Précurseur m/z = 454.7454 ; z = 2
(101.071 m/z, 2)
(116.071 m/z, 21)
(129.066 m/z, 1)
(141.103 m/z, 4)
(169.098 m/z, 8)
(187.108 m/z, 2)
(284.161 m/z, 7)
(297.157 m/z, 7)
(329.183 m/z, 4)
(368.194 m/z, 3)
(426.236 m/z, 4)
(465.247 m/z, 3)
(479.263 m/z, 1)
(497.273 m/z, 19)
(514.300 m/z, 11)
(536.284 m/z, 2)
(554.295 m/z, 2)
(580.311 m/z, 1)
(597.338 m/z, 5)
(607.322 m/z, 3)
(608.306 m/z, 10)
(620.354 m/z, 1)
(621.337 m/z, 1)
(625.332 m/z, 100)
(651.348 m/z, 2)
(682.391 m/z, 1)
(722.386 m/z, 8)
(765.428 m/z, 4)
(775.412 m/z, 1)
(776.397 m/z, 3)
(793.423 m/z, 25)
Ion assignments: {"625.332": "b6+", "793.423": "b8+", "116.071": "y1+", "497.273": "b5+", "608.306": "b6-NH3+", "722.386": "b7+", "169.098": "y2-H2O+", "284.161": "y3+", "297.157": "internal PAQ", "597.338": "a6+", "329.183": "b3+", "765.428": "a8+", "426.236": "b4+", "776.397": "b8-NH3+", "465.247": "internal PAQPA", "368.194": "internal APAQ", "607.322": "b6-H2O+", "651.348": "y7+", "187.108": "y2+", "101.071": "imm. Q", "580.311": "y6+", "775.412": "b8-H2O+", "479.263": "b5-H2O+"}
Possible identities:
1. KEAPAQPAP | good
Monoisotopic mass: 907.4763 Da; Precursor error: -0.1 ppm; Cleavages seen: 7 of 8; Stretches of unproven order: K1-E2

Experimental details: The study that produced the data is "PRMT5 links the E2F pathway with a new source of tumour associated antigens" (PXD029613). Taxon: Homo sapiens. Sample details: strain: HCT116; material: colon cancer cells. A protease was not used on the sample before the peptides were measured. These spectra were measured on Orbitrap Fusion Lumos.